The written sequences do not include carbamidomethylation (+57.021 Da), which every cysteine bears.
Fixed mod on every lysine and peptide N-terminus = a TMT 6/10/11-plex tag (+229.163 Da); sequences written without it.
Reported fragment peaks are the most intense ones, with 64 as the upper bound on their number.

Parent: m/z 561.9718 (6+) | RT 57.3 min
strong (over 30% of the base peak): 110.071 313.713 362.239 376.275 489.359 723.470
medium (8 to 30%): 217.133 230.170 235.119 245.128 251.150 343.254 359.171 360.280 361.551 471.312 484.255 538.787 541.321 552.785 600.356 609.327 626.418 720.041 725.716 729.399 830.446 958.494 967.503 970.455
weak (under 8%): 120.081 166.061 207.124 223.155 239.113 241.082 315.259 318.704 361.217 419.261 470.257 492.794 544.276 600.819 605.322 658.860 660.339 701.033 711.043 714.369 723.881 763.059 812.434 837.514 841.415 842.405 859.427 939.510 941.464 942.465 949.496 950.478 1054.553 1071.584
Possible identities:
  IQEETHHLVEAIREEGGQPFNPHLK (prob. 0.99)
Modifications: only the fixed ones
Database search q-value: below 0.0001
Taxon: Mus musculus
Precursor neutral mass: 3365.787 Da
Order taken from the database: E10-G16
Peak identities: H immonium 110.071 | F immonium 120.081 | int PH-CO 207.124 | int PF-CO 217.133 | int HL-CO 223.155 | cleaved tag 230.170 | int PH 235.119 | int TH 239.113 | int PF 245.128 | int HL 251.150 | y3^2+ 313.713 | a1 315.259 | b1 343.254 | int PFN 359.171 | y7^3+ 361.217 | y7^3+ M+1 361.551 | y4^2+ 362.239 | y1 376.275 | y5^2+ 419.261 | b2 471.312 | b6^2+ 484.255 | y2 489.359 | y6^2+ 492.794 | y7^2+ 541.321 | b7-NH3^2+ 544.276 | b7^2+ 552.785 | b3 600.356 | b8-NH3^2+ 600.819 | b8^2+ 609.327 | y3 626.418 | b9^2+ 658.860 | b16^3+ 701.033 | b17^3+ 720.041 | y4 723.470 | b4 729.399 | b5-H2O 812.434 | b5 830.446 | y5 837.514 | a6 939.510 | b6-H2O 949.496 | b6-NH3 950.478 | b6 967.503

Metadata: The sample comes from Mus musculus. Proteins were proteolysed with trypsin. Run on Orbitrap Exploris 240, fragmented with HCD.